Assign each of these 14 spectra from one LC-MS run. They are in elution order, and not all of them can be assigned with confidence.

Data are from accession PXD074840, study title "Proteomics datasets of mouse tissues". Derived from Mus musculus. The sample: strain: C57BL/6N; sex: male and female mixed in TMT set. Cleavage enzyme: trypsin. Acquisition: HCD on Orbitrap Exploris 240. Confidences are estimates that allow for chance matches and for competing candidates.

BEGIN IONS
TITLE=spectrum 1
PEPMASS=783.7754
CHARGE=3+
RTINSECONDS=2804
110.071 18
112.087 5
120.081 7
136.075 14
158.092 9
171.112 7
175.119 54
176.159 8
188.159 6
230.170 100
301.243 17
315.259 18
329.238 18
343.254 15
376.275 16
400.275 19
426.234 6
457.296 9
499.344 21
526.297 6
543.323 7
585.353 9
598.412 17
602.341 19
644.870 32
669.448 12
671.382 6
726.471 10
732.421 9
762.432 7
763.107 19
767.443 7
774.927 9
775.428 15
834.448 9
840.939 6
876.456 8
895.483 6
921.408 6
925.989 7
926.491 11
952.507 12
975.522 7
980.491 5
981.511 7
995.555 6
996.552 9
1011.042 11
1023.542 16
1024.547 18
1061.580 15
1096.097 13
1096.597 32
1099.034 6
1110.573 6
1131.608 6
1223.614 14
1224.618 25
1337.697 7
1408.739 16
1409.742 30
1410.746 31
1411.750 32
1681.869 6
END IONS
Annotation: y1 +R = 175.119; y10^2 = 644.870; y14^2 = 840.939; y15^2 +A = 876.456; y16^2 +V = 925.989; y17^2 +V = 975.522; y18^2 +A = 1011.042; b1 +[+229.1629]-V = 329.238; b2 +A = 400.275; b3 +V = 499.344; b4 +V = 598.412; b5 +A = 669.448; b6 +G = 726.471; b9 +YGD = 1061.580; y1-NH3 = 158.092; a1 = 301.243; imm R-NH3 = 112.087; imm Y = 136.075; whole tag = 230.170; y16^2 13C = 926.491
Sequences that fit: {"[+229.1629]-VAVVAGYGDVGK[+229.1629]GC[+57.0215]AQALR": "90%"}
Probably co-isolated: [+229.1629]-INQFYGAPTAVR (2+), giving b2 = 457.296; y5 = 543.323; b3 = 585.353; y7 = 671.382; b4 = 732.421; y8 = 834.448; b5 = 895.483; b6 = 952.507; y9 = 981.511; b7 = 1023.542; y11 = 1223.614

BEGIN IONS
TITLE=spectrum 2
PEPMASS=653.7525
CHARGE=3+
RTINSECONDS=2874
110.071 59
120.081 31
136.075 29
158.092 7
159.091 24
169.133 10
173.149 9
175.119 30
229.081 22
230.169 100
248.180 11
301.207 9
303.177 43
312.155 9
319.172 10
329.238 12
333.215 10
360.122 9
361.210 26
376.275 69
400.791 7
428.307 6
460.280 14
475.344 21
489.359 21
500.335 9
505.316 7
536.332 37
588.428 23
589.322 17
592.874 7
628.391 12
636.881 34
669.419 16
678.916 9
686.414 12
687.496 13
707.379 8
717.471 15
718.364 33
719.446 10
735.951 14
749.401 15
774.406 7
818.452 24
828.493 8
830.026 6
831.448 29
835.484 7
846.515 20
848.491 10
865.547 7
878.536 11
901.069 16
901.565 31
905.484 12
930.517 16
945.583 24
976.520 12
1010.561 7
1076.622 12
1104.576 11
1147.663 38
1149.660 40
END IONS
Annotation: y1 +K[+229.1629] = 376.275; y2 +I = 489.359; y3 +V = 588.428; y4 +V = 687.496; y11^2 = 830.026; b1 +[+229.1629]-A = 301.207; b5^2 = 500.335; b8^2 +GTD = 636.881; b9^2 +V = 686.414; b10^2 +V = 735.951; whole tag = 230.169
Sequences that fit: {"[+229.1629]-AVLK[+229.1629]EGTDVVIK[+229.1629]": "99%"}

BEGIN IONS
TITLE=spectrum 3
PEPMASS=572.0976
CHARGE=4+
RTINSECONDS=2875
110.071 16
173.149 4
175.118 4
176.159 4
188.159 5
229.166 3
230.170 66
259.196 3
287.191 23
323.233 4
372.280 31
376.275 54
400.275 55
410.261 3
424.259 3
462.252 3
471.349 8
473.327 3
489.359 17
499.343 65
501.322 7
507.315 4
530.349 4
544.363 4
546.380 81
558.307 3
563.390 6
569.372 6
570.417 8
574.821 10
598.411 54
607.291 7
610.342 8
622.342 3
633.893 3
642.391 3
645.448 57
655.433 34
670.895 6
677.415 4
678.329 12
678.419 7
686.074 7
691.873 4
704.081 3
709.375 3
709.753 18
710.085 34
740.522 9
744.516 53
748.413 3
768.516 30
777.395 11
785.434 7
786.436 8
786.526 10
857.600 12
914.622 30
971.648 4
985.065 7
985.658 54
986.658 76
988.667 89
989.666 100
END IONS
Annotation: y1 +K[+229.1629] = 376.275; y6^2 = 569.372; y7^2 +E = 633.893; y11^3 = 642.391; b3^2 +[+229.1629]-MK[+229.1629]E = 424.259; b6^2 +TAE = 574.821; b7^2 +A = 610.342; b8^2 +Y = 691.873; b9^2 +L = 748.413; whole tag = 230.170
Sequences that fit: {"[+229.1629]-MK[+229.1629]ETAEAYLGK[+229.1629]K[+229.1629]": "90%"}
Probably co-isolated: [+229.1629]-GIVVGIK[+229.1629] (2+), giving b2 = 400.275; y2 = 489.359; b3 = 499.343; y3 = 546.380; b4 = 598.411; y4 = 645.448; b5 = 655.433; y5 = 744.516; b6 = 768.516; y6 = 857.600

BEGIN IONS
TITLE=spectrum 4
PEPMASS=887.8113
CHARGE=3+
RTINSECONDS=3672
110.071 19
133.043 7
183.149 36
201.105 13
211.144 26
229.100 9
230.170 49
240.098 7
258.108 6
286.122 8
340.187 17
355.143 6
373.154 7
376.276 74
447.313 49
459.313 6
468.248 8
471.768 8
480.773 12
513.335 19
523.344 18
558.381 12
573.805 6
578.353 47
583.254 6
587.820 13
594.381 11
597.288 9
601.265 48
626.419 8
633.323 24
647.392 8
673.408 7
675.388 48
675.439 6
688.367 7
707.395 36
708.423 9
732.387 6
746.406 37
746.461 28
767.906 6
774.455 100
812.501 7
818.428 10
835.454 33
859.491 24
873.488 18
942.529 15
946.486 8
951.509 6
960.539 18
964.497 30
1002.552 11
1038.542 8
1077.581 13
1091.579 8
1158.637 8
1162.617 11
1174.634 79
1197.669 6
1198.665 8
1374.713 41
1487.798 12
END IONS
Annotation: y1 +K[+229.1629] = 376.276; y2 +H = 513.335; y3 +L = 626.419; y4 +W = 812.501; y7 +AWE = 1198.665; b7 = 873.488; b10 +PIN = 1197.669; b12^2 +HE = 732.387; b13^2 +A = 767.906; imm H = 110.071; whole tag = 230.170
Sequences that fit: {"[+229.1629]-TLGSVGEPINHEAWEWLHK[+229.1629]": "90%"}
Probably co-isolated: [+229.1629]-GMSQLITMAC[+57.0215]GSC[+57.0215]SNENAFK[+229.1629] (3+), giving y2 = 523.344; y3 = 594.381; b4 = 633.323; y4 = 708.423; b5 = 746.406; b6 = 859.491; y6 = 951.509; b7 = 960.539; y7 = 1038.542; b8 = 1091.579; b9 = 1162.617

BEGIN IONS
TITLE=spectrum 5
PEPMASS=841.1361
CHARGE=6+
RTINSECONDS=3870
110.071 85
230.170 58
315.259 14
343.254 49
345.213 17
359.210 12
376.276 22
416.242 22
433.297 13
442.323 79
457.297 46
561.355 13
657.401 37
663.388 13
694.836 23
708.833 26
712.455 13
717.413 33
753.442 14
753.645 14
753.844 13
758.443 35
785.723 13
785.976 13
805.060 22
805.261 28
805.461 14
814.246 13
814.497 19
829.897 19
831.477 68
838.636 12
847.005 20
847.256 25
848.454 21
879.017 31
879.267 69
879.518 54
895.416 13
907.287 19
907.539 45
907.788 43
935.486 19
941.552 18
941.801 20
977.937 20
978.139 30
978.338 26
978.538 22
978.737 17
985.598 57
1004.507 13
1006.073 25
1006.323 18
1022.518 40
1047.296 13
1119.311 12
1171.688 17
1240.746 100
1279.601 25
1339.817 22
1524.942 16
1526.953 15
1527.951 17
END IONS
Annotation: y1 +K[+229.1629] = 376.276; y9^2 = 758.443; y11^2 +PK[+229.1629] = 985.598; y11^3 = 657.401; y19^3 = 1047.296; y22^3 +EMI = 1171.688; b1 +[+229.1629]-I = 343.254; b2 +N = 457.297; b4 +PY = 717.413; b5 +M = 848.454; b6 +S = 935.486; b7 +S = 1022.518; b9 +PC[+57.0215] = 1279.601; b10^2 +H = 708.833; b12^2 +IE = 829.897; b13^2 +M = 895.416; b7-H2O = 1004.507; a1 = 315.259; imm H = 110.071; whole tag = 230.170
Sequences that fit: {"[+229.1629]-INPYMSSPC[+57.0215]HIEMILTEK[+229.1629]EQIVPK[+229.1629]PEEEVAQK[+229.1629]K[+229.1629]": "90%"}

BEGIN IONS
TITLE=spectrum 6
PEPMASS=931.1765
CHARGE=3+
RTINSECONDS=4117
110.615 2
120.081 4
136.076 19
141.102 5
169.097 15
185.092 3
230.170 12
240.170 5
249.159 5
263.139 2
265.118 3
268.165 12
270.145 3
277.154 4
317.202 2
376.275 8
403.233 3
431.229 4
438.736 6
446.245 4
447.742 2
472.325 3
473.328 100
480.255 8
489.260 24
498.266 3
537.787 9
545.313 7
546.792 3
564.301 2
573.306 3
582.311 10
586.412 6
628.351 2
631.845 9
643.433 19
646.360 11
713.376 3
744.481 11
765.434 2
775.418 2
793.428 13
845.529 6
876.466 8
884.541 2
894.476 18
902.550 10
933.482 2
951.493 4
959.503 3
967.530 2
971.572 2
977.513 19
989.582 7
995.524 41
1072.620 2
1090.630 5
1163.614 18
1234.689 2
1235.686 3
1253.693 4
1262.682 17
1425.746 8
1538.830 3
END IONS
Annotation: y1 +K[+229.1629] = 376.275; y2 +P = 473.328; y3 +L = 586.412; y4 +G = 643.433; y5 +T = 744.481; y6 +T = 845.529; y7 +G = 902.550; y8 +S = 989.582; y9 +T = 1090.630; y10 +Y = 1253.693; b1 +[+229.1629]-S = 317.202; b2 +E = 446.245; b3 +V = 545.313; b4 +T = 646.360; b5 +F = 793.428; b6 +T = 894.476; b7 +T = 995.524; b9 +PA = 1163.614; b10 +V = 1262.682; b11 +Y = 1425.746; b12 +I = 1538.830; y7-H2O = 884.541; y8-H2O = 971.572; y9-H2O = 1072.620; y10-H2O = 1235.686; b4-H2O = 628.351; b5-H2O = 775.418; b6-H2O = 876.466; b7-H2O = 977.513; a5 = 765.434; a7 = 967.530; a10 = 1234.689; PA-CO internal = 141.102; PA internal = 169.097; YI-CO internal = 249.159; VY internal = 263.139; YT internal = 265.118; PAV internal = 268.165; TPA internal = 270.145; YI internal = 277.154; PAVY internal = 431.229; imm F = 120.081; imm Y = 136.076; whole tag = 230.170
Sequences that fit: {"[+229.1629]-SEVTFTTPAVYIYTSGTTGLPK[+229.1629]": "99%"}

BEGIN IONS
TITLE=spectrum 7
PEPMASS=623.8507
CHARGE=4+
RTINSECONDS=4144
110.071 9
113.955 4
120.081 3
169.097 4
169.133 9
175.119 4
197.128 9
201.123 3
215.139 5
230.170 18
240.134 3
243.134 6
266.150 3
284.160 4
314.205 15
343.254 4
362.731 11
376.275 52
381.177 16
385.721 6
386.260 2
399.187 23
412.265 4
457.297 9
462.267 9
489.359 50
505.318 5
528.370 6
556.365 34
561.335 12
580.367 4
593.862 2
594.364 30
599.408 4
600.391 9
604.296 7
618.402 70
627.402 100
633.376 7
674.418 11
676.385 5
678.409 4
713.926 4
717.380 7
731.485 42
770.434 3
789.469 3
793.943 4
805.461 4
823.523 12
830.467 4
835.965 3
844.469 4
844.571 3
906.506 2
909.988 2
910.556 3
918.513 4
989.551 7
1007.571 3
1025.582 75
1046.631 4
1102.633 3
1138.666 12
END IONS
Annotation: y1 +R = 175.119; y4 +SSL = 462.267; y5 +V = 561.335; y6 +L = 674.418; y7 +M = 805.461; y8 +T = 906.506; b4 = 604.296; b5 +L = 717.380; b6 +L = 830.467; b7^2 +K[+229.1629] = 594.364; b9^2 +PA = 678.409; b10^2 +A = 713.926; b11^2 +C[+57.0215] = 793.943; b12^2 +T = 844.469; b13^2 +M = 909.988; whole tag = 230.170
Sequences that fit: {"[+229.1629]-DMAGLLK[+229.1629]PAAC[+57.0215]TMLVSSLR": "90%"}
Probably co-isolated: [+229.1629]-LNVAPVSDIIEIK[+229.1629] (3+), giving y1 = 376.275; b2 = 457.297; y2 = 489.359; b3 = 556.365; y3 = 618.402; b4 = 627.402; y4 = 731.485; b6 = 823.523; y5 = 844.571; b7 = 910.556; b8 = 1025.582; y7 = 1046.631; b9 = 1138.666

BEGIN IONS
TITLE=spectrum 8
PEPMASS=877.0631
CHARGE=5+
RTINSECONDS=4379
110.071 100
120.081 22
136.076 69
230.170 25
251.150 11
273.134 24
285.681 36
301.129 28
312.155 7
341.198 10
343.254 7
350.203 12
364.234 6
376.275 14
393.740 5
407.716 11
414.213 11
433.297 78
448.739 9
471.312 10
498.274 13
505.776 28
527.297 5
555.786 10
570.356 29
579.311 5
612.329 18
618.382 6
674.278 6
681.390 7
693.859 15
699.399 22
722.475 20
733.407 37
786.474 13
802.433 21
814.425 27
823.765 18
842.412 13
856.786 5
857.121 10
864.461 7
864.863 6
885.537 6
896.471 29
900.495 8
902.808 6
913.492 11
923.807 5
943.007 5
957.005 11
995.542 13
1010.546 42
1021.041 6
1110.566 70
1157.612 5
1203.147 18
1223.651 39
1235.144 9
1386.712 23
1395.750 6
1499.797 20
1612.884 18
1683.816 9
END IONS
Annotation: y1 +K[+229.1629] = 376.275; y2 +G = 433.297; y3 +H = 570.356; y3^2 = 285.681; y4 +E = 699.399; y4^2 = 350.203; y5 +D = 814.425; y5^2 = 407.716; y6 +V = 913.492; y7 +P = 1010.546; y7^2 = 505.776; y8 +F = 1157.612; y8^2 = 579.311; y13 = 1683.816; y13^2 = 842.412; y14^2 +K[+229.1629] = 1021.041; y18^2 = 1235.144; y18^3 = 823.765; y20^3 +HY = 923.807; b1 +[+229.1629]-L = 343.254; b2 +Q = 471.312; b3 +F = 618.382; b4 +D = 733.407; b5 +Y = 896.471; b6 +V = 995.542; b7 +D = 1110.566; b8 +L = 1223.651; b9 +Y = 1386.712; b10 +L = 1499.797; b11 +I = 1612.884; b13^2 +HY = 957.005; y4-H2O = 681.390; y4-H2O^2 = 341.198; y6-NH3^2 = 448.739; y18-CH4SO^2 = 1203.147; IH internal = 251.150; HY-CO internal = 273.134; HY internal = 301.129; PVD internal = 312.155; LIH internal = 364.234; IHY internal = 414.213; YLIH internal = 527.297; PGEENF internal = 674.278; PM[+15.9949]ALK[+229.1629] internal = 786.474; imm H = 110.071; imm F = 120.081; imm Y = 136.076; whole tag = 230.170
Sequences that fit: {"[+229.1629]-LQFDYVDLYLIHYPM[+15.9949]ALK[+229.1629]PGEENFPVDEHGK[+229.1629]": "99%"}

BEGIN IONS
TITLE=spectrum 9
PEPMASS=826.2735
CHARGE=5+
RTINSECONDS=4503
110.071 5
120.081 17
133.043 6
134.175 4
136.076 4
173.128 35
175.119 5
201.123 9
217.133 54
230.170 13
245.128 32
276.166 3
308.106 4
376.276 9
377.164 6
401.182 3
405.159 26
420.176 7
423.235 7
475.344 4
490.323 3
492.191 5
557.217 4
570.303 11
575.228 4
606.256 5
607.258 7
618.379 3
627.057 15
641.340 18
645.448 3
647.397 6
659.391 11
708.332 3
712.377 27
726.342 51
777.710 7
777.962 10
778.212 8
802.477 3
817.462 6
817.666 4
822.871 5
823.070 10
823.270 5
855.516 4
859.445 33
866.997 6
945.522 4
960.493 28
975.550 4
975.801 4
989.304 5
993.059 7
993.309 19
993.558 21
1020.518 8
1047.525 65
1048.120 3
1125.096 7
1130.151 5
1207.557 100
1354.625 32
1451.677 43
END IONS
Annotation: y1 +K[+229.1629] = 376.276; y2 +V = 475.344; y4 +GL = 645.448; y9^2 = 647.397; y12^3 +LK[+229.1629]D = 627.057; y14^2 +TD = 1048.120; b2 +[+229.1629]-FL = 490.323; b3 +Q = 618.379; b7 = 1020.518; b10^2 +LLK[+229.1629] = 802.477; b11^2 +E = 866.997; b15^2 = 1125.096; b18^3 +LK[+229.1629]D = 945.522; precursor-NH3^5 = 822.871; imm H = 110.071; imm F = 120.081; imm Y = 136.076; whole tag = 230.170; precursor-NH3^5 13C = 823.070; precursor-NH3^5 13C2 = 823.270
Sequences that fit: {"[+229.1629]-FLQASEDLLK[+229.1629]EHYTDLK[+229.1629]DRPFFTGLVK[+229.1629]": "90%"}

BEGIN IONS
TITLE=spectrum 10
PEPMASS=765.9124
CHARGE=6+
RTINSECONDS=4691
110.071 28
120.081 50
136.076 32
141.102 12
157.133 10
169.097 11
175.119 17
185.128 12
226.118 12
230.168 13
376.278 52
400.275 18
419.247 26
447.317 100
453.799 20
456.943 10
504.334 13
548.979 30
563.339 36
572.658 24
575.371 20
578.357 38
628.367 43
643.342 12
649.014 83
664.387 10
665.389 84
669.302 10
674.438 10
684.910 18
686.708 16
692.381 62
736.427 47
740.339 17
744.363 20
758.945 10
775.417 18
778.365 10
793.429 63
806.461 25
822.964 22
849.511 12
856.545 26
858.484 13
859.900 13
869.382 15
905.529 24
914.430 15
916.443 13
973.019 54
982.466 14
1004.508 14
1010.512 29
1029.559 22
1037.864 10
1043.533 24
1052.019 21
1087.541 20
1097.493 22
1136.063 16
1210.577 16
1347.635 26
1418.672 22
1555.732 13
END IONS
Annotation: y1 +K[+229.1629] = 376.278; y2 +A = 447.317; y3 +M = 578.357; y4 +S = 665.389; y5 +A = 736.427; y6 +L = 849.511; b4^2 = 453.799; b7^2 +PHD = 628.367; b7^3 = 419.247; b8^2 +I = 684.910; b8^3 = 456.943; b10^2 +FE = 822.964; b10^3 = 548.979; b11^2 +A = 858.484; b11^3 = 572.658; b13^2 +ND = 973.019; b13^3 = 649.014; b14^2 +L = 1029.559; b14^3 = 686.708; b22^3 = 1010.512; b23^3 +V = 1043.533; LA-CO internal = 157.133; LA internal = 185.128; imm H = 110.071; imm F = 120.081; imm Y = 136.076
Sequences that fit: {"[+229.1629]-YGVK[+229.1629]PHDIFEANDLFENTNHTQVQSTLLALASMAK[+229.1629]": "90%"}
Probably co-isolated: [+229.1629]-GIYETPAGTILYHAHLDIEAFTMDR (4+), giving y1 = 175.119; b2 = 400.275; b3 = 563.339; y5 = 669.302; b4 = 692.381; y6 = 740.339; b5 = 793.429; y7 = 869.382; y8 = 982.466; y9 = 1097.493; y10 = 1210.577; y11 = 1347.635; y12 = 1418.672; y13 = 1555.732

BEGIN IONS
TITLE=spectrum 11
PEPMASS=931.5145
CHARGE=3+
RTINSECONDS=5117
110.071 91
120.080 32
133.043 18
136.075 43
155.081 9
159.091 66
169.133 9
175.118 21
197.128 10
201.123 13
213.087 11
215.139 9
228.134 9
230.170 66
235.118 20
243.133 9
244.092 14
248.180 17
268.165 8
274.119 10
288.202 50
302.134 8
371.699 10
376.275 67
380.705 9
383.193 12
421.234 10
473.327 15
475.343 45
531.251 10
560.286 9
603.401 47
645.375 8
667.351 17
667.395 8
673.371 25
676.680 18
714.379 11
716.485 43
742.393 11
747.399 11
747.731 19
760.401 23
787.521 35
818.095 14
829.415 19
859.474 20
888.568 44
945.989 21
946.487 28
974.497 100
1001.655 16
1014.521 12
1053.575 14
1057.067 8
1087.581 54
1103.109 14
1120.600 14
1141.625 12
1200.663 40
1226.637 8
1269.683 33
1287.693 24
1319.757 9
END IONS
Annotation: y1 +K[+229.1629] = 376.275; y2 +V = 475.343; y3 +Q = 603.401; y4 +L = 716.485; y5 +A = 787.521; y6 +T = 888.568; y7 +I = 1001.655; y10 +GC[+57.0215]T = 1319.757; b3 +[+229.1629]-SDQ = 560.286; b4 +L = 673.371; b5 +S = 760.401; b6 +V = 859.474; b7 +D = 974.497; b8 +I = 1087.581; b9 +I = 1200.663; b10 +S = 1287.693; b5-H2O = 742.393; b10-H2O = 1269.683; a4 = 645.375; TI-H2O internal = 197.128; LS internal = 201.123; TI internal = 215.139; QV internal = 228.134; DQ internal = 244.092; SW internal = 274.119; SVD internal = 302.134; imm C(cam) = 133.043; imm W = 159.091; whole tag = 230.170
Sequences that fit: {"[+229.1629]-SDQLSVDIISWGC[+57.0215]TITALQVK[+229.1629]": "99%"}

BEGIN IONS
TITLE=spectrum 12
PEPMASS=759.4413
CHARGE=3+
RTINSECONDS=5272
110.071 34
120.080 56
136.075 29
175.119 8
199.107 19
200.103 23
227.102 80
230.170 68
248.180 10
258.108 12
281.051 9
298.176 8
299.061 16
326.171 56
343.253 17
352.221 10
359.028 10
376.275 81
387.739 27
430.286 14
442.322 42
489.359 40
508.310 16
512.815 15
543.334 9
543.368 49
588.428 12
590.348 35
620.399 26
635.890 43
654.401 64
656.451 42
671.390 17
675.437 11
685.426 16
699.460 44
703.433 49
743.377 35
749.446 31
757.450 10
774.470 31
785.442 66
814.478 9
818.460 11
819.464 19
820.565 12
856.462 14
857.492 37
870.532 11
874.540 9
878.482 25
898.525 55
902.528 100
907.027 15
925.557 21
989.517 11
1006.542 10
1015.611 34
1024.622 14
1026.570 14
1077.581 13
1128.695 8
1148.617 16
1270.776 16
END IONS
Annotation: y1 +K[+229.1629] = 376.275; y2 +L = 489.359; y3 +M = 620.399; y4 +E = 749.446; y5 +E = 878.482; y6 +Q = 1006.542; y7 +A = 1077.581; y8 +A = 1148.617; b4 = 590.348; b5 +I = 703.433; b6 +A = 774.470; b7 +Q = 902.528; b8 +I = 1015.611; b9 +I = 1128.695; b11 +AA = 1270.776; y6-NH3 = 989.517; b5-H2O = 685.426; a5 = 675.437; imm F = 120.080; whole tag = 230.170
Sequences that fit: {"[+229.1629]-FVGGIAQIIAAQEEMLK[+229.1629]": "99%"}
Probably co-isolated: [+229.1629]-LVPDMIPEVVSEQVSSYLSK[+229.1629]K[+229.1629] (4+), giving b2 = 442.322; b4 = 654.401; b5 = 785.442; y3 = 820.565; b6 = 898.525

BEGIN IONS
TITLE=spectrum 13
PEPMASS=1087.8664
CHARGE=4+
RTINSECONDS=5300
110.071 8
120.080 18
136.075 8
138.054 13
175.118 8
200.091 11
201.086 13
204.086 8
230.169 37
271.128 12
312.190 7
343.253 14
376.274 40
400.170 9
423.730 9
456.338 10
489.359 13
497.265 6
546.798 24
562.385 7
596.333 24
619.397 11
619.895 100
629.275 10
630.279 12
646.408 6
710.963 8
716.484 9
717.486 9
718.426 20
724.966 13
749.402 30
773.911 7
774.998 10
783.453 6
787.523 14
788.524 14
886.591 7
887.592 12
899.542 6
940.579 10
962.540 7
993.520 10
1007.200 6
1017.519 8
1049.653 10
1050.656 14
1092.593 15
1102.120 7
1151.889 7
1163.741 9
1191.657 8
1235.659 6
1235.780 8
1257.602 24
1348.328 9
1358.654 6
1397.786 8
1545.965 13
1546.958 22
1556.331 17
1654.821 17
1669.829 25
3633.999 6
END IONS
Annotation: y1 +K[+229.1629] = 376.274; y5 = 718.426; y7 +MI = 962.540; y13 = 1654.821; y18^2 = 1235.659; b1 +[+229.1629]-I = 343.253; b2 +L = 456.338; b6^2 = 562.385; b7^2 +D = 619.895; b9^2 +PL = 724.966; PNK[+229.1629]VD internal = 783.453; imm Y = 136.075; whole tag = 230.169
Sequences that fit: {"[+229.1629]-ILPNK[+229.1629]VDPLVSLMMVEK[+229.1629]VPDSTYEMIGGLDK[+229.1629]": "90%"}

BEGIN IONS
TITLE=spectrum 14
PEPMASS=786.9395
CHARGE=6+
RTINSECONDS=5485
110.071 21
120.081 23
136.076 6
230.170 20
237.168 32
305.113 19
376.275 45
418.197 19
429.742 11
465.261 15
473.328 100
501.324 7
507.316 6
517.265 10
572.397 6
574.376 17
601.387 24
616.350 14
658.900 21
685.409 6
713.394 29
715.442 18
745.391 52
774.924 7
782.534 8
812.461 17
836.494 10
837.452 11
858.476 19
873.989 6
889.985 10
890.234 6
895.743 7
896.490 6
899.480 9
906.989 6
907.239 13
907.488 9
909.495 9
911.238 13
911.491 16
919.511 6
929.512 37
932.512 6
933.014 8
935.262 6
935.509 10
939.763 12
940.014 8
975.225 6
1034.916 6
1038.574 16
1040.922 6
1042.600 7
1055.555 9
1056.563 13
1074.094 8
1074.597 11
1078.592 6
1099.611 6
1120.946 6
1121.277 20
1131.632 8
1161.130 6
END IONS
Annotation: y1 +K[+229.1629] = 376.275; y2 +P = 473.328; y2^2 = 237.168; y3 +T = 574.376; y23^3 = 1121.277; b3 +[+229.1629]-SLA = 501.324; b4 +D = 616.350; b5 +E = 745.391; b6 +L = 858.476; b7 +A = 929.512; b8 +L = 1042.600; b24^3 = 1120.946; y4-NH3 = 685.409; imm H = 110.071; imm F = 120.081; whole tag = 230.170
Sequences that fit: {"[+229.1629]-SLADELALVDVLEDK[+229.1629]LK[+229.1629]GEMM[+15.9949]DLQHGSLFLQTPK[+229.1629]": "45%", "[+229.1629]-SLADELALVDVLEDK[+229.1629]LK[+229.1629]GEM[+15.9949]MDLQHGSLFLQTPK[+229.1629]": "45%"}